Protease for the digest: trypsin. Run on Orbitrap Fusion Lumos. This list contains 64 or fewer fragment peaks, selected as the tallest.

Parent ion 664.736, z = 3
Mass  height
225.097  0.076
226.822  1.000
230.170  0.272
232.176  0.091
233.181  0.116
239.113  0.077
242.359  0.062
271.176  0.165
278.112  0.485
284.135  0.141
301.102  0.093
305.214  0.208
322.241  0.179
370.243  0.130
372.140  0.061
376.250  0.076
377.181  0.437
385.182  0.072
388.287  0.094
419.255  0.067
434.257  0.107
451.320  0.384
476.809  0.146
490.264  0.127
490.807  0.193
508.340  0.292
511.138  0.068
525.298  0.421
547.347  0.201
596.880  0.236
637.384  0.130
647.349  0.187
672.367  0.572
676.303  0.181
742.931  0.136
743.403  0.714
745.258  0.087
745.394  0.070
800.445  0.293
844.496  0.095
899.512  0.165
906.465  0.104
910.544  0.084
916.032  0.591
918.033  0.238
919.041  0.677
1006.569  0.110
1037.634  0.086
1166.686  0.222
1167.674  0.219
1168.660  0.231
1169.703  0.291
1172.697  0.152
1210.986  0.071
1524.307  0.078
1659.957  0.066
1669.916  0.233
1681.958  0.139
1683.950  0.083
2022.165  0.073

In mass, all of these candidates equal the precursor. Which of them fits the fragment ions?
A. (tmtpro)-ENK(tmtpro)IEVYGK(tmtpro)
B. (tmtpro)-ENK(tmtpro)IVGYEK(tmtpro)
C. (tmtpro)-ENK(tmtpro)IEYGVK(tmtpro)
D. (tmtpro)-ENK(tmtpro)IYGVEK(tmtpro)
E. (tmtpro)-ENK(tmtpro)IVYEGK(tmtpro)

E
Matched b and y ion counts: 7 for A, 7 for B, 5 for C, 5 for D and 10 for E.

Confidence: 0.99
Interpreted peaks:
305.214,intact tag
434.257,b1
451.320,y1
490.807,b3²⁺
508.340,y2
547.347,b4²⁺
596.880,b5²⁺
637.384,y3
742.931,b7²⁺
800.445,y4
899.512,y5